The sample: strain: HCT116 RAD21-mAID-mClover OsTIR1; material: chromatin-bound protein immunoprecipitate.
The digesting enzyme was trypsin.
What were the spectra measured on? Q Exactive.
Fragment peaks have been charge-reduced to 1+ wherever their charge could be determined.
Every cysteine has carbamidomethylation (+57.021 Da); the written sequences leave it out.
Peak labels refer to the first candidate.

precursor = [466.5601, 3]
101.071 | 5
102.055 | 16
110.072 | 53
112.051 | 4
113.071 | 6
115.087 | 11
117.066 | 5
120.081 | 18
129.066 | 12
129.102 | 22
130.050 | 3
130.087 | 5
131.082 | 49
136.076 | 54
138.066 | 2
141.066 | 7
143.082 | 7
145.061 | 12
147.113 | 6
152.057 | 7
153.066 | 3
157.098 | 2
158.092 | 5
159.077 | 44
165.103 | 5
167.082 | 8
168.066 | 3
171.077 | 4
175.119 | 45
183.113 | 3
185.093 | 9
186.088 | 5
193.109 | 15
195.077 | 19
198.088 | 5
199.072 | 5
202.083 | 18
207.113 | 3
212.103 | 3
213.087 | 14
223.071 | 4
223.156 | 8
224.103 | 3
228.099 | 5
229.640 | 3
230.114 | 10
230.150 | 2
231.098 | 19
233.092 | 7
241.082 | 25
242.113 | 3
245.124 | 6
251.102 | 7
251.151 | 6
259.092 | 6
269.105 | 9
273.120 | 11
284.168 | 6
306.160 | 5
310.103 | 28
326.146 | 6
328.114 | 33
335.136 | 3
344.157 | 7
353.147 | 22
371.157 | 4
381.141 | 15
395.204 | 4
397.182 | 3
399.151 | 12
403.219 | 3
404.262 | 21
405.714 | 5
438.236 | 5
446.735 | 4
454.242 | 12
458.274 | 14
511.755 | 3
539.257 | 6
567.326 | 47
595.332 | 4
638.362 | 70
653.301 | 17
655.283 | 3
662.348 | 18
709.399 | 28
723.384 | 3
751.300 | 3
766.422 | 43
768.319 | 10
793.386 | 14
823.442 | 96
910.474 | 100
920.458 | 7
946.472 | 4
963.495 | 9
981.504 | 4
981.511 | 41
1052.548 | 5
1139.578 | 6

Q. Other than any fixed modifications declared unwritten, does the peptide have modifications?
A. Negative.

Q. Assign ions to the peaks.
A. 175.119 y1 +R; 404.262 y3 +TK; 567.326 y4 +Y; 284.168 y4 2+; 638.362 y5 +A; 709.399 y6 +A; 766.422 y7 +G; 823.442 y8 +G; 910.474 y9 +S; 981.511 y10 +A; 1052.548 y11 +A; 1139.578 y12 +S; 259.092 b2 +EE; 158.092 y1-NH3; 403.219 y8-H2O 2+; 446.735 y9-H2O 2+; 963.495 y10-H2O; 241.082 b2-H2O; 328.114 b3-H2O; 399.151 b4-H2O; 102.055 a1; 231.098 a2; 101.071 int GA-CO; 115.087 int AA-CO; 117.066 int SG-CO; 129.066 int GA; 131.082 int SA-CO; 141.066 int SA-H2O; 143.082 int AA; 145.061 int SG; 159.077 int SA; 186.088 int GGA; 202.083 int SGG; 212.103 int SAA-H2O; 230.114 int SAA; 230.150 int TK; 273.120 int ASGG; 136.076 immonium Y

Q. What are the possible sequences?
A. EESAASGGAAYTKR (near certain, 99%)